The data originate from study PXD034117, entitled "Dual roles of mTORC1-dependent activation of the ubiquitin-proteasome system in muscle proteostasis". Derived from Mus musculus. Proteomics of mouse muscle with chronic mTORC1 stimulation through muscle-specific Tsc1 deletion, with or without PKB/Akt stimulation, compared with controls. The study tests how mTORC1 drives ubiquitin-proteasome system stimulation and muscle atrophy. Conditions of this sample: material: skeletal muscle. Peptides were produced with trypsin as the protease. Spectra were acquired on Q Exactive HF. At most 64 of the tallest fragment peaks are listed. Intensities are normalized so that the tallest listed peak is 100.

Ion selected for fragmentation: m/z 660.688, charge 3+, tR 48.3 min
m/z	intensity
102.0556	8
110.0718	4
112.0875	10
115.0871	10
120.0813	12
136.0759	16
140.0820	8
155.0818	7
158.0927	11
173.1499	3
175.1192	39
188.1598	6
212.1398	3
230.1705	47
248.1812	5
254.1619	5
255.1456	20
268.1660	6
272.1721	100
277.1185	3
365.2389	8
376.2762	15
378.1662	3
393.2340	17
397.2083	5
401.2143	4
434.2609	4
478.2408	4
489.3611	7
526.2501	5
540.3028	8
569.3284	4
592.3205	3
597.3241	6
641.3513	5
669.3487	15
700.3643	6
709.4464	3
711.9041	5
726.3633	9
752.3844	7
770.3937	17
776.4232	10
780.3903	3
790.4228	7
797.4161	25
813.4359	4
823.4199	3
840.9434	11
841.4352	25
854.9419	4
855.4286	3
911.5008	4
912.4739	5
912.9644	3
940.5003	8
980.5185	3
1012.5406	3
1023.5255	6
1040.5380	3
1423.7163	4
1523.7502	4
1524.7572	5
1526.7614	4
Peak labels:
175.1192 y1 +R
272.1721 y2 +P
401.2143 y3 +E
700.3643 y6 +GLE
797.4161 y7 +P
393.2340 b1 +(+229.16)-Y
540.3028 b2 +F
669.3487 b3 +E
770.3937 b4 +T
841.4352 b5 +A
940.5003 b6 +V
592.3205 b8^2+ +SR
790.4228 b12^2+
854.9419 b13^2+ +E
158.0927 y1-NH3
254.1619 y2-H2O
255.1456 y2-NH3
780.3903 y7-NH3
1023.5255 y9-NH3
597.3241 y11-NH3^2+
1423.7163 y13-NH3
752.3844 b4-H2O
823.4199 b5-H2O
365.2389 a1
641.3513 a3
813.4359 a5
155.0818 internal PG
268.1660 internal PGL
277.1185 internal FE
378.1662 internal FET
397.2083 internal PGLE
526.2501 internal PGLEE
102.0556 immonium E
112.0875 immonium R-NH3
120.0813 immonium F
136.0759 immonium Y
230.1705 cleaved tag
Matches: {"(+229.16)-YFETAVSRPGLEEPR": 0.99}
Modified residues: a TMT 6/10/11-plex tag on the N-terminus | Chemical formula: C86[13C]4H139N22[15N]O27 | Protein's organism: Mus musculus | Measured neutral mass: 1979.042 Da